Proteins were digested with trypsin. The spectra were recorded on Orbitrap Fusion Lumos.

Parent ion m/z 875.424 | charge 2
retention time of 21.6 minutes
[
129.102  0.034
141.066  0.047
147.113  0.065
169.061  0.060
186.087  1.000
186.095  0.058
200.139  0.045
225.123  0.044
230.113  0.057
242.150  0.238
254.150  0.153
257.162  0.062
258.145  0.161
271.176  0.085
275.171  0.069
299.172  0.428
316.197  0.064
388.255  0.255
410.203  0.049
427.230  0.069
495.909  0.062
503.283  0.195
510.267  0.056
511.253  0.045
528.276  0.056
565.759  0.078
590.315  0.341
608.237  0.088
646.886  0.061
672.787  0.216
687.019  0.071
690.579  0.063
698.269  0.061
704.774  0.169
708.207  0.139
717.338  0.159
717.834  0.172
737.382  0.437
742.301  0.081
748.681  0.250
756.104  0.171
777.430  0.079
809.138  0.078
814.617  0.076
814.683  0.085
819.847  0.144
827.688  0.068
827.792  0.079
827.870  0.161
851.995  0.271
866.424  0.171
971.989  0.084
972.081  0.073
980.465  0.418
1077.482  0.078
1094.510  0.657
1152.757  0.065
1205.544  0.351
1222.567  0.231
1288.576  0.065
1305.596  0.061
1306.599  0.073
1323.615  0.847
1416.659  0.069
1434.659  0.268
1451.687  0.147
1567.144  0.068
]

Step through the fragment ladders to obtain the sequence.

A precursor at m/z 875.424 with charge 2+ means a neutral mass of 1748.833 Da.

y ladder from the C-terminus, baseline water + proton = 19.018:
y1 147.113: +128.095 = K
y2 275.171: +128.058 = Q
y3 388.255: +113.084 = L/I
y4 503.283: +115.028 = D
y5 590.315: +87.032 = S
y6 737.382: +147.067 = F
y7 866.424: +129.042 = E
y8 980.465: +114.041 = N
y9 1094.510: +114.045 = N
y10 1222.567: +128.057 = Q
y11 1323.615: +101.048 = T
y12 1451.687: +128.072 = Q
Gap between the last y ion and the whole peptide (MH+): 298.15 = a gap of unknown composition

The b ladder begins at 1.007 (a proton) and is read from the N-terminus:
b2 186.087: +185.080 = a gap, perhaps A + N, or G + Q
b3 299.172: +113.085 = L/I
b4 427.230: +128.058 = Q
b5 528.276: +101.046 = T

These steps get as far as [185.080 Da]LQTQNNEFSDLQK, leaving the gaps open. Mass does not tell L from I, so L stands for either.

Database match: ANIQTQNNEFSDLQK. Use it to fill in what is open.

AN accounts for the 185.080 gap (calc. 185.080).
Whole peptide: calculated 1748.833 Da, measured 1748.833.

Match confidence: firm
Interpreted peaks:
m/z 186.087: b2
m/z 1323.615: y11
m/z 1094.510: y9
m/z 737.382: y6
m/z 299.172: b3
m/z 980.465: y8
m/z 1205.544: y10-NH3
m/z 590.315: y5
m/z 1434.659: y12-NH3
m/z 388.255: y3
m/z 242.150: int. IQ
m/z 1222.567: y10
m/z 503.283: y4
m/z 717.834: y12-NH3²⁺
m/z 866.424: y7
m/z 258.145: y2-NH3
m/z 717.338: y12-H2O²⁺
m/z 1451.687: y12
m/z 271.176: a3
m/z 1077.482: y9-NH3
m/z 1306.599: y11-NH3
m/z 427.230: b4
m/z 275.171: y2
m/z 147.113: y1
m/z 257.162: y2-H2O
m/z 1305.596: y11-H2O
m/z 169.061: b2-NH3
m/z 230.113: int. QT
m/z 528.276: b5
m/z 510.267: b5-H2O
m/z 410.203: b4-NH3
m/z 511.253: b5-NH3
m/z 129.102: y1-H2O